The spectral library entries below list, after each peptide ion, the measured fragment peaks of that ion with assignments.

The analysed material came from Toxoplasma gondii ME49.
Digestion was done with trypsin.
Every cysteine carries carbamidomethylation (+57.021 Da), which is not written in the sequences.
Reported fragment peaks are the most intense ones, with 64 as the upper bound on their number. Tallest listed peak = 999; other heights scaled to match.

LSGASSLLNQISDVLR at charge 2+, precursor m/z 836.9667
1057.601 ... 999 = y9
944.518 ... 996 = y8
1344.749 ... 584 = y12
301.187 ... 560 = a4
589.330 ... 448 = y5
865.805 ... 348
175.119 ... 345 = y1
1170.685 ... 340 = y10
702.413 ... 336 = y6
1213.604 ... 330
1257.716 ... 320 = y11
1040.574 ... 288 = y9-NH3
827.959 ... 286 = prec-H2O 2+
730.411 ... 273
159.092 ... 267
736.532 ... 251
851.435 ... 250
732.019 ... 247
830.473 ... 243 = y7
1022.530 ... 233
810.392 ... 231
201.123 ... 224 = b2
1240.355 ... 222
598.318 ... 220 = b7-H2O
560.306 ... 215
904.503 ... 214
764.740 ... 213
744.369 ... 211
760.863 ... 206
147.113 ... 205
1294.377 ... 204
903.728 ... 202
329.182 ... 200 = b4
928.314 ... 197
684.832 ... 191
761.137 ... 190
742.368 ... 187
1535.101 ... 187
1244.635 ... 186
1272.661 ... 186
412.149 ... 184
680.550 ... 183
258.145 ... 179 = b3
1586.803 ... 174
1104.533 ... 173
729.417 ... 172 = b8
722.602 ... 170
901.587 ... 170
779.164 ... 170
1085.555 ... 168
722.641 ... 168
502.300 ... 166 = y4
388.219 ... 165
875.785 ... 165
1554.408 ... 164
240.135 ... 162 = b3-H2O
964.116 ... 161
931.698 ... 160
704.365 ... 158
911.131 ... 158
489.235 ... 157
580.310 ... 155
757.735 ... 154
640.018 ... 153
Assignment confidence: 0.99

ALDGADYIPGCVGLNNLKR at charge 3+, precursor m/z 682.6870
614.837 ... 999 = y11 2+ M+1
1228.667 ... 763 = y11 M+1
1227.664 ... 756 = y11
614.336 ... 737 = y11 2+
157.134 ... 629 = a2
931.966 ... 335
185.128 ... 301 = b2
244.129 ... 248
671.376 ... 227
522.179 ... 202
1167.606 ... 181
810.422 ... 145
836.415 ... 143
199.140 ... 139
874.453 ... 132
814.485 ... 130 = y7
171.146 ... 126
949.494 ... 120
315.130 ... 117
359.120 ... 115 = int. DGAD
300.155 ... 113 = b3
670.885 ... 108 = y12 2+
752.910 ... 104
635.267 ... 98
1020.537 ... 98
931.465 ... 97 = y17 2+
158.134 ... 94
279.098 ... 93
494.189 ... 89
175.119 ... 79 = y1
607.251 ... 79
407.156 ... 68 = int. GADY
346.210 ... 66
809.923 ... 64 = y14 2+
673.348 ... 55
523.194 ... 55
219.120 ... 55
873.952 ... 54 = y16 2+
350.134 ... 51 = int. ADY
590.247 ... 49
357.176 ... 49 = b4
589.238 ... 49
379.164 ... 47
249.160 ... 45
229.121 ... 45
520.244 ... 44
636.280 ... 44
417.254 ... 42
584.318 ... 40
492.253 ... 39
400.221 ... 39 = a5
476.182 ... 38
173.061 ... 37
1130.608 ... 37 = y10
428.212 ... 37 = b5
504.173 ... 37
392.182 ... 36 = int. DYI
287.138 ... 35
530.330 ... 35
913.556 ... 34 = y8
845.943 ... 34
183.131 ... 33
383.209 ... 33
752.408 ... 32 = y13 2+
Assignment confidence: 0.99

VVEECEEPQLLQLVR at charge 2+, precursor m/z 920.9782
966.610 ... 999 = y8
1384.726 ... 264 = y11
1224.699 ... 218 = y10
1095.643 ... 205 = y9
199.133 ... 197
515.321 ... 172
328.180 ... 163
171.146 ... 162
1182.086 ... 150
741.501 ... 141 = y6
628.403 ... 129
175.114 ... 126
1154.057 ... 122
780.210 ... 119
1017.514 ... 113
387.266 ... 110
401.113 ... 106 = int. EEC-H2O
730.315 ... 104
457.218 ... 102
419.126 ... 102 = int. EEC
819.970 ... 99
274.173 ... 99
1513.773 ... 96 = y12
665.871 ... 87
710.424 ... 85
1642.817 ... 83 = y13
290.085 ... 82
259.092 ... 81
960.397 ... 78
825.442 ... 77
1053.596 ... 74
439.166 ... 73
324.123 ... 72
867.394 ... 71
748.321 ... 67
782.251 ... 67
666.311 ... 66
764.115 ... 65
955.221 ... 64
216.095 ... 63
226.111 ... 63
957.807 ... 63
1116.583 ... 62
803.549 ... 62
617.267 ... 60 = b5
914.408 ... 59
1357.637 ... 59
915.444 ... 59
856.677 ... 58
875.348 ... 58 = b7
1053.010 ... 58
185.120 ... 57
776.312 ... 57
828.359 ... 57
822.931 ... 57
737.486 ... 57
764.953 ... 56
746.304 ... 56 = b6
836.404 ... 55
775.737 ... 55
728.294 ... 55 = b6-H2O
665.308 ... 55
1093.490 ... 55
583.317 ... 55
Assignment confidence: 0.99

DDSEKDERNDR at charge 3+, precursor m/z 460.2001
345.170 ... 999 = y5 2+
574.768 ... 528 = y9 2+
690.257 ... 320 = b6
421.856 ... 202 = y10 3+
383.514 ... 195 = y9 3+
454.195 ... 167 = prec-H2O 3+
466.730 ... 136 = y7 2+
175.119 ... 114 = y1
185.056 ... 111
454.524 ... 107 = prec-NH3 3+
531.252 ... 105 = y8 2+
231.061 ... 99 = b2
203.066 ... 94 = a2
336.164 ... 86 = y5-H2O 2+
632.280 ... 60 = y10 2+
672.247 ... 56 = b6-H2O
575.231 ... 48 = b5
415.853 ... 41
565.762 ... 39 = y9-H2O 2+
515.221 ... 37 = int. DERN
402.683 ... 37 = y6 2+
637.273 ... 35
566.254 ... 35 = y9-NH3 2+
280.648 ... 33 = y4 2+
448.192 ... 32
522.246 ... 31 = y8-H2O 2+
974.418 ... 28
448.519 ... 26
611.743 ... 25
300.082 ... 25 = b3-H2O
445.206 ... 23
318.093 ... 22 = b3
602.739 ... 21 = b10 2+
458.218 ... 20 = y7-NH3 2+
557.247 ... 19
553.755 ... 19
623.276 ... 18 = y10-H2O 2+
416.181 ... 18
544.752 ... 16
427.550 ... 16
673.230 ... 15 = b6-NH3
429.125 ... 15 = b4-H2O
407.164 ... 14
189.087 ... 14 = int. SE-CO
557.741 ... 13
440.516 ... 13
533.232 ... 13
612.252 ... 12
594.225 ... 12 = b10-NH3 2+
405.204 ... 12
217.082 ... 12 = int. SE
319.138 ... 12
447.135 ... 11 = b4
442.515 ... 11
348.499 ... 11
623.768 ... 10 = y10-NH3 2+
425.184 ... 10
411.191 ... 10
Assignment confidence: 0.99